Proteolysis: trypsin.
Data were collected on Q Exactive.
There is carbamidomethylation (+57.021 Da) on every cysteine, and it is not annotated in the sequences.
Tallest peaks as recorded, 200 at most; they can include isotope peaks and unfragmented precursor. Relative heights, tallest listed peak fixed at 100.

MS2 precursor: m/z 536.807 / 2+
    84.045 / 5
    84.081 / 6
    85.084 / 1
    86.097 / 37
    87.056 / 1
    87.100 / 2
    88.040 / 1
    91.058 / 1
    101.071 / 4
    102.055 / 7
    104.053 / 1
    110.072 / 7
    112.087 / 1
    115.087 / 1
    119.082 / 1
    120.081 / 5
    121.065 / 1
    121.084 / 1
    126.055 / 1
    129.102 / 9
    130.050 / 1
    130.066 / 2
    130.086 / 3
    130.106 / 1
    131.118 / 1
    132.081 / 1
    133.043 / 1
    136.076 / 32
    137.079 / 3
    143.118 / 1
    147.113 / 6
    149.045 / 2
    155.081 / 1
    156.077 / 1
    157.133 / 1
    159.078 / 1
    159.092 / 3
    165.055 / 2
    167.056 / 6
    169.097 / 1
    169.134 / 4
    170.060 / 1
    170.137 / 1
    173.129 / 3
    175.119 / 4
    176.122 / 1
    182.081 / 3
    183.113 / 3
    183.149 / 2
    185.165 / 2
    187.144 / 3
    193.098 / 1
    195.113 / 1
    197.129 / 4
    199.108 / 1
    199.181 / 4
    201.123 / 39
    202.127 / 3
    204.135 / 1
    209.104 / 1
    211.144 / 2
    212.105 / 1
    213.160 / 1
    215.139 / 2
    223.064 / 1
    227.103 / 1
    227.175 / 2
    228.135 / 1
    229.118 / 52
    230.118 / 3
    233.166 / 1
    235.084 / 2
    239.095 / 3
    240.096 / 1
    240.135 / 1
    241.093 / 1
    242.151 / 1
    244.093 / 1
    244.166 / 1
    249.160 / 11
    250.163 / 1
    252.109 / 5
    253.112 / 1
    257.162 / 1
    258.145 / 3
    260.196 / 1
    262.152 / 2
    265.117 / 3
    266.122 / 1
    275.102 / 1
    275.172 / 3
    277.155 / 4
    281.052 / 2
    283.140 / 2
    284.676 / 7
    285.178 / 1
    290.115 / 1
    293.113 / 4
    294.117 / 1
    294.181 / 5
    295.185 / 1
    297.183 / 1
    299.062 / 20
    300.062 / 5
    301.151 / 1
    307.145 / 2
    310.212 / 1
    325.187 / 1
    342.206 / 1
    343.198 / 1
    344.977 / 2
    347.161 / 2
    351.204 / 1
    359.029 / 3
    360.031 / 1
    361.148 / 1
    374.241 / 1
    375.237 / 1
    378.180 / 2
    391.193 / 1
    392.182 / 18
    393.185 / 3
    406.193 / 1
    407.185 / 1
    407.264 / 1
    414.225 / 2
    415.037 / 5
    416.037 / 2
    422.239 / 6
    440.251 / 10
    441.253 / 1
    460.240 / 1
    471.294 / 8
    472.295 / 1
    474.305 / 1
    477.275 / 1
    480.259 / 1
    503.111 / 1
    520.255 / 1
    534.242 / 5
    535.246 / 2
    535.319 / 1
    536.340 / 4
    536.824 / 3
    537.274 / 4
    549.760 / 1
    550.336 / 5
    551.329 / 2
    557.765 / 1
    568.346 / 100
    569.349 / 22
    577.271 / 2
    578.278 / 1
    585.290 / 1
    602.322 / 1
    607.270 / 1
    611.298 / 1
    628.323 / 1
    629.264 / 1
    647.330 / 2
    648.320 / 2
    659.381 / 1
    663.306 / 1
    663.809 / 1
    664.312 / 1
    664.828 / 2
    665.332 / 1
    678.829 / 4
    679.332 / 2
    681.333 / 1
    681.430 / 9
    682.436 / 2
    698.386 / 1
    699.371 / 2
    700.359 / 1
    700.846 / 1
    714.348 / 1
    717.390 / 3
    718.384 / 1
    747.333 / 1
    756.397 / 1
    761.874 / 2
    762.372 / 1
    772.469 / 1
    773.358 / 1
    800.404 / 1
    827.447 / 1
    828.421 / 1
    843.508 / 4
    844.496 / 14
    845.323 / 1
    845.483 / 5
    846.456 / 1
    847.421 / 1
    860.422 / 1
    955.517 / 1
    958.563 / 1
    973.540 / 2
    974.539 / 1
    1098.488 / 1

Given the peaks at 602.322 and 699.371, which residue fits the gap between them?
The peaks are 97.049 apart, matching proline (P) with residue mass 97.053.

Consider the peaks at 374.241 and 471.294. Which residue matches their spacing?
Gap 97.053: proline (P), residue mass 97.053.

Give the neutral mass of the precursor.
In daltons, 1071.599, from (m/z − 1.00728) × 2.

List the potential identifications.
1. VEYLPPVQK: high, 99%

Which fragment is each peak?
{"84.045": "immonium E-H2O", "84.081": "immonium K-NH3", "85.084": "immonium K-NH3 isotope", "86.097": "immonium L/I", "87.100": "immonium L/I isotope", "101.071": "immonium Q", "102.055": "immonium E", "129.102": "y1-H2O", "130.086": "y1-NH3", "136.076": "immonium Y", "137.079": "immonium Y isotope", "147.113": "y1", "169.134": "PV-CO internal", "170.137": "PV-CO internal isotope", "183.149": "LP-CO internal", "195.113": "PP internal", "197.129": "PV internal", "201.123": "a2", "202.127": "a2 isotope", "211.144": "LP internal", "228.135": "VQ internal", "229.118": "b2", "249.160": "YL-CO internal", "250.163": "YL-CO internal isotope", "257.162": "y2-H2O", "258.145": "y2-NH3", "265.117": "EY-CO internal", "266.122": "EY-CO internal isotope", "275.102": "EY-H2O internal", "275.172": "y2", "277.155": "YL internal", "284.676": "y5 2+", "285.178": "y5 2+ isotope", "293.113": "EY internal", "294.117": "EY internal isotope", "294.181": "PPV internal", "295.185": "PPV internal isotope", "325.187": "PVQ internal", "374.241": "y3", "392.182": "b3", "393.185": "b3 isotope", "407.264": "LPPV internal", "422.239": "PPVQ internal", "471.294": "y4", "472.295": "y4 isotope", "568.346": "y5", "569.349": "y5 isotope", "602.322": "b5", "681.430": "y6", "682.436": "y6 isotope", "699.371": "b6", "844.496": "y7", "955.517": "y8-H2O", "973.540": "y8", "974.539": "y8 isotope"}

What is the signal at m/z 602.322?
The ion b5 accounts for m/z 602.322: the first 5 residues (VEYLP), charge 1+.